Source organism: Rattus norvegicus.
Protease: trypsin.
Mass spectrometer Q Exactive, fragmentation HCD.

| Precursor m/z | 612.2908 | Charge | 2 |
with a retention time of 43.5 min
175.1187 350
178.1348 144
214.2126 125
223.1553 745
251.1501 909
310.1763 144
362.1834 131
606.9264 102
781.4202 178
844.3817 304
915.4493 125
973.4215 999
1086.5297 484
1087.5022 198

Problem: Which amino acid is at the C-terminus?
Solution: Arginine [R].

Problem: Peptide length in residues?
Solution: The peptide has 9 residues.

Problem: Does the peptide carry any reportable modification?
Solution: Yes. The peptide carries the following: carbamidomethylation on C6.

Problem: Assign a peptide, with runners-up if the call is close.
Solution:
1. HLESWC(cam)VHR [very high]

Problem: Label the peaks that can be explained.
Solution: 175.1187 = y1, 223.1553 = a2, 251.1501 = b2, 362.1834 = b3-H2O, 844.3817 = y6, 973.4215 = y7, 1086.5297 = y8

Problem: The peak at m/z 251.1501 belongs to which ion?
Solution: Peak at m/z 251.1501, assigned b2: the first 2 residues (HL), charge 1+.

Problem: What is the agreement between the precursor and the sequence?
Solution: The error is +0.4 ppm, given a calculated m/z of 612.2906.